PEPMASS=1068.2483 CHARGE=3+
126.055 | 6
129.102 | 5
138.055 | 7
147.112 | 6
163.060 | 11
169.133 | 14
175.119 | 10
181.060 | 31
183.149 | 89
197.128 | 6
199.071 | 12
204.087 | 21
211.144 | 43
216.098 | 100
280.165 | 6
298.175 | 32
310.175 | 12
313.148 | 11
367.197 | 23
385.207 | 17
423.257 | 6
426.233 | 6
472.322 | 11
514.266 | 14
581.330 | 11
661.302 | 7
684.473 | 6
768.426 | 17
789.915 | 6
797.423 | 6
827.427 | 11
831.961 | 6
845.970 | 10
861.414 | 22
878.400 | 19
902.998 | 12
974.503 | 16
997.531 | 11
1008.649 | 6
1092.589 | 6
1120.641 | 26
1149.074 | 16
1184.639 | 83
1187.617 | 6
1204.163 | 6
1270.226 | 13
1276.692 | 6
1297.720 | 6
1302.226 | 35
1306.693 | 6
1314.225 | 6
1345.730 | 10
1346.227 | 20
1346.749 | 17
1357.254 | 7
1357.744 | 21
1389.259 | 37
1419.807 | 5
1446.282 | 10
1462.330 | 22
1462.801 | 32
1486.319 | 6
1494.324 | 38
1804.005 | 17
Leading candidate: SQPISSPVILQFGHAETLLPLLSLM(ox)GYFK
Match confidence: probable, 90%
PTMs: oxidation on M25 | Explained intensity: 54% | Source protein: Multiple inositol polyphosphate phosphatase 1 (MINPP1, Q9UNW1) | Location: 357-385 | Species: Homo sapiens | Observed mass: 3201.723 Da | Order not shown by the fragments: S1-Q2, P7-V8, I9-F12, G13-L19, P20-L21, S23-L24, G26-F28
What each peak is:
y1-18	129.102
y1	147.112
b2-17	199.071
b2	216.098
internal PIS-18	280.165
internal PIS	298.175
b3	313.148
internal PISS	385.207
b4	426.233
y4	514.266
internal PISSPV	581.330
y5	661.302
y7-64	797.423
y7	861.414
y8	974.503
y10-64	1120.641
y10	1184.639
y21^2+	1204.163
y23-64^2+	1270.226
b12	1297.720
y23^2+	1302.226
y24^2+	1345.730
y24^2+ isotope	1346.227
y25-64^2+	1357.254
y25-64^2+ isotope	1357.744
y25^2+	1389.259
b27-18^2+	1446.282
y27-64^2+	1462.330
y27^2+	1494.324

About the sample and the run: The origin of the sample is Homo sapiens. Protein cleavage by trypsin. Precursors were fragmented using HCD.